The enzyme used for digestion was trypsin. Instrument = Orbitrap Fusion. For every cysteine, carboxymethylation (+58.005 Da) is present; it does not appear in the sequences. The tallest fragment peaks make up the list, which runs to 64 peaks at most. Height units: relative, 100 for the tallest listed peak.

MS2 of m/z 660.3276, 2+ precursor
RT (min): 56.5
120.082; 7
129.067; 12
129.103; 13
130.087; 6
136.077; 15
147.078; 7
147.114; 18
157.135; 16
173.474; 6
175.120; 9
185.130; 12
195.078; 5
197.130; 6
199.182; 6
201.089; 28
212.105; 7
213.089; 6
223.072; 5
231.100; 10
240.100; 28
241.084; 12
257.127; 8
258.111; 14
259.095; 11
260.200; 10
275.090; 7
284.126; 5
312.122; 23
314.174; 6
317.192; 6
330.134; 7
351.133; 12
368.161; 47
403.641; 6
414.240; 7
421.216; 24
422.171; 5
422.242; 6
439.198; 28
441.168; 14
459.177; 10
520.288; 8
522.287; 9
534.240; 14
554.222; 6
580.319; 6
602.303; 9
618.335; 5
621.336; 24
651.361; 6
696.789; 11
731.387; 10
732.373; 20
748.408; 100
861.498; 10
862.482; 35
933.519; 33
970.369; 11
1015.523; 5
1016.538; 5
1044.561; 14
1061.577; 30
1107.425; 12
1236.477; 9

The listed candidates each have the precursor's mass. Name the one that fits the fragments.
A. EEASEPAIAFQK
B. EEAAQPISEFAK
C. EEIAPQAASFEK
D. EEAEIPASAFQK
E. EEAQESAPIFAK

Best fit: D

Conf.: high
Fragment matches: 147.11 y1, 422.24 y3, 580.32 y5, 651.36 y6, 748.41 y7, 861.50 y8, 1061.58 y10, 259.10 b2, 330.13 b3, 459.18 b4, 129.10 y1-H2O, 130.09 y1-NH3, 731.39 y7-NH3, 1044.56 y10-NH3, 522.29 y10-H2O^2+, 241.08 b2-H2O, 312.12 b3-H2O, 441.17 b4-H2O, 231.10 a2, 314.17 AEI internal, 602.30 PASAFQ internal, 120.08 Imm-F